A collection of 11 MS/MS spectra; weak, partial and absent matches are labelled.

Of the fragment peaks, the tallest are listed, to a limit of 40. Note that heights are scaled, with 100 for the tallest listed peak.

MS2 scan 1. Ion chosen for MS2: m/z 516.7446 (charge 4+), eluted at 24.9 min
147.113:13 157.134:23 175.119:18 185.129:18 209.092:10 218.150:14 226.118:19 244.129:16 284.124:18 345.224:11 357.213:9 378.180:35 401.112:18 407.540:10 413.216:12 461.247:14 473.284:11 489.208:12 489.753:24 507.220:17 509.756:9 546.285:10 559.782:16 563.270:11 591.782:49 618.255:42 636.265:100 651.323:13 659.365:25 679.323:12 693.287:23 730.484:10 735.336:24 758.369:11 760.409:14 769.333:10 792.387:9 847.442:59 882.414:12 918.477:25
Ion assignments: none
Peptide: none found

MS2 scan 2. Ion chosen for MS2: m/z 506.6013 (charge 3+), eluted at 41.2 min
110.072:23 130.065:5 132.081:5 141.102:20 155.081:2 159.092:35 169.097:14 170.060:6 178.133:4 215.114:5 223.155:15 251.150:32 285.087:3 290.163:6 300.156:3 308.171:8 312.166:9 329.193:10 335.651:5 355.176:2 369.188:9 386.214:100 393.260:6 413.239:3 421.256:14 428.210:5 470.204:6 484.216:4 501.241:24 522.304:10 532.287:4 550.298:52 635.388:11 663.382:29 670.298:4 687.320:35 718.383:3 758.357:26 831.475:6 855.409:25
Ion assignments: none
Peptide: no reliable match

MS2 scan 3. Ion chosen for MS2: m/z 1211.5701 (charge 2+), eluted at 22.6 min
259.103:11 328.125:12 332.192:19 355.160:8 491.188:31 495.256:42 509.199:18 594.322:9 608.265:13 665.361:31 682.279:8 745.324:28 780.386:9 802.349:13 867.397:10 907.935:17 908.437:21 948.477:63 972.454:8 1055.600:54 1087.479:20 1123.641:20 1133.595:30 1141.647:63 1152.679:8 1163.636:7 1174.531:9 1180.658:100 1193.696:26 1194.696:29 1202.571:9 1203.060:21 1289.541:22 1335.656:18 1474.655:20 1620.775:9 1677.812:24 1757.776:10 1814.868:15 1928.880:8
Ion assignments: none
Peptide: no confident match

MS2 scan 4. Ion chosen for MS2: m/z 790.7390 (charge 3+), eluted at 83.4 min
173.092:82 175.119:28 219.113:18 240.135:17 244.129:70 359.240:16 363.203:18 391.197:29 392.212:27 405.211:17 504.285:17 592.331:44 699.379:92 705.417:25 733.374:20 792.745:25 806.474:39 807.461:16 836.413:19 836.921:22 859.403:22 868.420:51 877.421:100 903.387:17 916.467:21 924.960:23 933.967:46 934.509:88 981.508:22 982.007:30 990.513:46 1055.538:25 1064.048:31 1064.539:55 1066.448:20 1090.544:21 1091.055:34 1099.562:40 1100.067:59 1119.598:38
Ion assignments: 173.092 [b2]; 175.119 [y1]; 219.113 [internal-AF]; 244.129 [b3]; 359.240 [y3]; 363.203 [a4]; 391.197 [b4]; 405.211 [internal-QIY]; 504.285 [b5]; 699.379 [y7]; 733.374 [y20+++]; 868.420 [y16-H2O++]; 877.421 [y16++]; 924.960 [y17-H2O++]; 933.967 [y17++]; 981.508 [y18-H2O++]; 982.007 [y18-H2O++ 13C]; 990.513 [y18++]; 1055.538 [y19-NH3++]; 1064.048 [y19++]; 1091.055 [y20-NH3++]; 1099.562 [y20++]; 1100.067 [y20++ 13C]
Peptide: TAAFLLPILSQIYSDGPGEALR + a calcium ion in place of two protons (+37.947 Da) (site open) (confidence 40%); alternatively something else (confidence 60%)

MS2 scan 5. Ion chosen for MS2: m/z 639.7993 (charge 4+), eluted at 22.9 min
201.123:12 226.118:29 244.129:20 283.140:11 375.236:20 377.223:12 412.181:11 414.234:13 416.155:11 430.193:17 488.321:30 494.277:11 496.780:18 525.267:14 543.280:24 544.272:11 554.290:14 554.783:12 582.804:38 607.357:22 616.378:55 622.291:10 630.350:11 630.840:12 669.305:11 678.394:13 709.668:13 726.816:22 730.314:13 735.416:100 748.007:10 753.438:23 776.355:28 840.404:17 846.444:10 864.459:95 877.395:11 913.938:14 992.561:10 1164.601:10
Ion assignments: 201.123 [internal-LS]; 244.129 [internal-DK]; 375.236 [y3]; 377.223 [y6++]; 412.181 [b4-H2O]; 416.155 [internal-DYH]; 430.193 [b4]; 488.321 [y4]; 544.272 [b9-NH3++]; 616.378 [y5]; 669.305 [y11++]; 709.668 [y17+++]; 726.816 [y12++]; 730.314 [b6]; 748.007 [y18+++]; 753.438 [y6]; 776.355 [y13++]; 840.404 [y14++]; 864.459 [y7-H2O]; 877.395 [b7]; 913.938 [y15++]
Peptide: ADKDYHFKVDNDEN[-17.0265]EHQLSLR (confidence 50%); alternatively ADKDYHFKVDN[-17.0265]DENEHQLSLR (confidence 20%); alternatively something else (confidence 30%)
The doubt is over which residue is modified.

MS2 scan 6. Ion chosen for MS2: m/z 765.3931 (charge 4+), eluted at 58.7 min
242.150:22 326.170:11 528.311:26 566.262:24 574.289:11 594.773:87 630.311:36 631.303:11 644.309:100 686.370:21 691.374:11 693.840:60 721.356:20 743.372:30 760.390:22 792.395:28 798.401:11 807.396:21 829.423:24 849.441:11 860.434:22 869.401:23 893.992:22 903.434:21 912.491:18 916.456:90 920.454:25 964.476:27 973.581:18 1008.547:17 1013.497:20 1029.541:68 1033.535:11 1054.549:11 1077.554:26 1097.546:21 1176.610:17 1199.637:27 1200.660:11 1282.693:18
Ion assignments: 566.262 [b10++]; 594.773 [b11++]; 631.303 [b6]; 644.309 [b12++]; 693.840 [b13++]; 743.372 [b14++]; 798.401 [b15-H2O++]; 807.396 [b15++]; 829.423 [y7]; 916.456 [y8]; 1029.541 [y9]; 1199.637 [y11]
Peptide: HVDAHATLND[+57.0215]GVVVQVM[+15.9949]GLLSNNNQALR (confidence 10%); alternatively HVDAH[+57.0215]ATLNDGVVVQVM[+15.9949]GLLSNNNQALR (confidence 10%); alternatively H[+57.0215]VDAHATLNDGVVVQVM[+15.9949]GLLSNNNQALR (confidence 10%); alternatively something else (confidence 70%)
The doubt is over which residue is modified.

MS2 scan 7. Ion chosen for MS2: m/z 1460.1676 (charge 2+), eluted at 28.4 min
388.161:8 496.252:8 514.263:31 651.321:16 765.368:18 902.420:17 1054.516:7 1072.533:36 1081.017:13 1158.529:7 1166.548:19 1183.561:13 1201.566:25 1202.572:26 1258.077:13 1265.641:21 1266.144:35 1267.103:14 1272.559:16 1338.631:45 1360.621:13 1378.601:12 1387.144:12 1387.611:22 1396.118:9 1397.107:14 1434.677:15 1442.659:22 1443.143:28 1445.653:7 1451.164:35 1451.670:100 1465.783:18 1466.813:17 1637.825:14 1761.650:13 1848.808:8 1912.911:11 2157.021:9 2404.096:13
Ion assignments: 388.161 [b3]; 496.252 [y4-H2O]; 514.263 [y4]; 651.321 [y5]; 765.368 [y6]; 902.420 [y7]; 1054.516 [y9-H2O]; 1072.533 [y9]; 1081.017 [y18++]; 1166.548 [y20++]; 1183.561 [y10-H2O]; 1201.566 [y10]; 1202.572 [y10 13C]; 1258.077 [y22-NH3++]; 1338.631 [y11]; 1378.601 [b24-NH3++]; 1434.677 [y12-NH3]; 1451.164 [precursor-H2O++]; 1451.670 [precursor-NH3++]; 1637.825 [y14]; 1912.911 [y16]
Peptide: SNWEAGNTFTC[+71.0371]SVLHEGLHNHHTEK (confidence 70%); alternatively something else (confidence 30%)

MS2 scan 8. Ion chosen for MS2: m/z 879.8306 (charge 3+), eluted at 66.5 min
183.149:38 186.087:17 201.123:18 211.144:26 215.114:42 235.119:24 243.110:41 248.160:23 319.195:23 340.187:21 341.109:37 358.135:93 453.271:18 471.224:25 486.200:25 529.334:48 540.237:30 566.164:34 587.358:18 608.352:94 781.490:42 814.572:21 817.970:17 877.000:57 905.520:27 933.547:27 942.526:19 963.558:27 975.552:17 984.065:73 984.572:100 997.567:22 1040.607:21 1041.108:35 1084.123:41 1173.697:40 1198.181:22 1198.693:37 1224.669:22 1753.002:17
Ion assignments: 183.149 [internal-LP-CO]; 201.123 [internal-LS]; 211.144 [internal-LP]; 215.114 [a2]; 243.110 [b2]; 248.160 [y2]; 319.195 [y3]; 341.109 [b3-NH3]; 358.135 [b3]; 471.224 [b4]; 529.334 [y5]; 540.237 [b5-H2O]; 877.000 [y17++]; 933.547 [y18++]; 975.552 [y19-NH3++]; 984.065 [y19++]; 984.572 [y19++ 13C]; 997.567 [y10]; 1040.607 [y20++]; 1041.108 [y20++ 13C]; 1084.123 [y21++]; 1198.181 [y23++]; 1198.693 [y23++ 13C]; 1753.002 [y17]
Peptide: [+57.0215]-NADLSITLGTSLQIRPSGNLPLATK (confidence 30%); alternatively something else (confidence 70%)

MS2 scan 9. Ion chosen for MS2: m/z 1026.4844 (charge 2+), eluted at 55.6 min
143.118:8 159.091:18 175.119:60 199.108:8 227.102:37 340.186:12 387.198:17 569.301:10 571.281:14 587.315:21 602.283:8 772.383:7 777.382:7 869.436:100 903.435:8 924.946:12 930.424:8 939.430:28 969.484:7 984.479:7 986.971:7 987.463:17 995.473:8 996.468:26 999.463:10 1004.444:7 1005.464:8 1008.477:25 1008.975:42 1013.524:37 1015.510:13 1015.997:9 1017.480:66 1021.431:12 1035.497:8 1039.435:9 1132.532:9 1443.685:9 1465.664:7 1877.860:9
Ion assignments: 159.091 [immonium W]; 175.119 [y1]; 387.198 [y3]; 569.301 [y5-H2O]; 571.281 [b5]; 587.315 [y5]; 924.946 [y15-NH3++]; 930.424 [b16-H2O++]; 939.430 [b16++]; 1013.524 [b9]; 1017.480 [precursor-H2O++]; 1021.431 [y8-H2O]; 1039.435 [y8]; 1465.664 [b12]; 1877.860 [b16]
Peptide: GELRDTILDWEDSLPDR plus a sodium ion in place of a proton (+21.982 Da), site not determined (confidence 40%); alternatively something else (confidence 60%)

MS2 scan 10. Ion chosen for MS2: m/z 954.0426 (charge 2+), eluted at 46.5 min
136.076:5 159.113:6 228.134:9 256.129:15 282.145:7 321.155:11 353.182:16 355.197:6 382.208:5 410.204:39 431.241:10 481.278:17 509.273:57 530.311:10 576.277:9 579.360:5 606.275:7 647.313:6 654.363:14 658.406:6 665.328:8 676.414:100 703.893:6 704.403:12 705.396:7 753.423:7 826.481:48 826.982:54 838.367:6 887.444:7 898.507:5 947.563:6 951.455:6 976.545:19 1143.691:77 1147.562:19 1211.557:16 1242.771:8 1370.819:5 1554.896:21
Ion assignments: 228.134 [a2]; 256.129 [b2]; 282.145 [internal-PPS]; 353.182 [b3]; 355.197 [internal-PVTG]; 410.204 [internal-PPSGA]; 431.241 [internal-PPHV]; 509.273 [internal-PPSGAV]; 530.311 [internal-PPHVV]; 576.277 [b6-H2O]; 579.360 [y5]; 647.313 [b7-H2O]; 665.328 [b7]; 676.414 [y6]; 826.481 [y17++]; 826.982 [y17++ 13C]; 947.563 [y9]; 1143.691 [y11]; 1242.771 [y12]; 1370.819 [y14]; 1554.896 [y16]
Peptide: [+27.9949]-NLPPSGAVPVTGIPPHVVK (confidence 35%); alternatively something else (confidence 65%)

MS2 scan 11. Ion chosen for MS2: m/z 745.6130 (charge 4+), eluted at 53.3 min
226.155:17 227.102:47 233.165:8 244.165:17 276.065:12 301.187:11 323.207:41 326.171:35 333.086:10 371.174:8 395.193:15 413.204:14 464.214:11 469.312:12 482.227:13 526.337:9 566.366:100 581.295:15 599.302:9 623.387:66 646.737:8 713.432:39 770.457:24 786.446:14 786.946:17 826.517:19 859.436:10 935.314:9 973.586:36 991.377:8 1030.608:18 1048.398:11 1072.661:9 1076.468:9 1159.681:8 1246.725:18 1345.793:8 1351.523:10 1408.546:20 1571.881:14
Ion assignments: 226.155 [y2-H2O]; 227.102 [internal-PE]; 244.165 [y2]; 276.065 [b2]; 323.207 [internal-PPK]; 326.171 [internal-VPE]; 333.086 [b3]; 371.174 [internal-PC[+57.0215]I]; 413.204 [internal-PEVS]; 469.312 [y4]; 566.366 [y5]; 599.302 [internal-PEVSSV]; 713.432 [y6]; 786.446 [y14++]; 786.946 [y14++ 13C]; 826.517 [y7]; 935.314 [b7]; 973.586 [y8]; 1048.398 [b8]; 1072.661 [y9]; 1159.681 [y10]; 1246.725 [y11]; 1345.793 [y12]; 1408.546 [b11]; 1571.881 [y14]
Peptide: DC[+57.0215]GC[+57.0215]K[+57.0215]PC[+57.0215]IC[+57.0215]TVPEVSSVFIFPPKPK (confidence 55%); alternatively [+57.0215]-DC[+57.0215]GC[+57.0215]KPC[+57.0215]IC[+57.0215]TVPEVSSVFIFPPKPK (confidence 10%); alternatively D[+57.0215]C[+57.0215]GC[+57.0215]KPC[+57.0215]IC[+57.0215]TVPEVSSVFIFPPKPK (confidence 5%); alternatively something else (confidence 30%)
The doubt is over which residue is modified.

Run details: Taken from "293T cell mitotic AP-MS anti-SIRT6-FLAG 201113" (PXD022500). The biological material was derived from Homo sapiens. Paclitaxel-arrested 293T cells lysed, anti-FLAG immunoprecipitation, SDS-PAGE, in-gel tryptic digestion; nano-LC C18 120 min gradient, Q Exactive HF-X DDA, ion trap CID MS/MS; Sequest HT/Proteome Discoverer and SAINT scoring. Recorded for this sample: strain: HEK293T; material: cells; treatment: paclitaxel (mitotic arrest); time: mitosis; medium: DMEM with 10% fetal bovine serum; extract: anti-FLAG immunoprecipitation, in-gel digest. Enzymatic digestion was performed using trypsin. Note that fragmentation was by HCD.